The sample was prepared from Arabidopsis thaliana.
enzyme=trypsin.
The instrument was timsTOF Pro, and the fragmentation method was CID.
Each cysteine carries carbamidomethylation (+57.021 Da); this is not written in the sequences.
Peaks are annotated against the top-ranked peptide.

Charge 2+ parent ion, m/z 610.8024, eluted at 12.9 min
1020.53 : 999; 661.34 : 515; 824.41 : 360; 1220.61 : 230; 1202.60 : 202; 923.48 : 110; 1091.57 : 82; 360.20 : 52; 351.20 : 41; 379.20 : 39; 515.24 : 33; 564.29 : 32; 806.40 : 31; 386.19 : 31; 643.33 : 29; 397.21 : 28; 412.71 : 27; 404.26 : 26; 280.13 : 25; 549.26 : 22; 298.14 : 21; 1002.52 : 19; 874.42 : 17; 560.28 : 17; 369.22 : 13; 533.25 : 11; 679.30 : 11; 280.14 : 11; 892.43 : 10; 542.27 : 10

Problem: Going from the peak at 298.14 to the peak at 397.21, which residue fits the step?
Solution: The match is valine (V): gap 99.07, residue mass 99.07.

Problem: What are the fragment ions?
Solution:
  280.13 b3-H2O
  298.14 b3
  360.20 int. PVY
  369.22 a4
  379.20 b4-H2O
  386.19 int. PCK
  397.21 b4
  404.26 y3
  412.71 y6++
  515.24 int. PCKE
  542.27 b5-H2O
  549.26 int. YPCK
  560.28 b5
  564.29 y4
  643.33 y5-H2O
  661.34 y5
  806.40 y6-H2O
  824.41 y6
  923.48 y7
  1002.52 y8-H2O
  1020.53 y8
  1091.57 y9
  1220.61 precursor

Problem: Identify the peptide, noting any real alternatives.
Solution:
- EAPVYPCKEK | 99%

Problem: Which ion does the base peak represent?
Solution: m/z 1020.53 is identified as y8, representing the last 8 residues (PVYPCKEK), charge 1+.

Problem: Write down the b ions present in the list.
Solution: b3, b4 and b5.

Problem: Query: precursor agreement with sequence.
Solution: The calculated value is m/z 610.8026, and the resulting error is -0.4 ppm.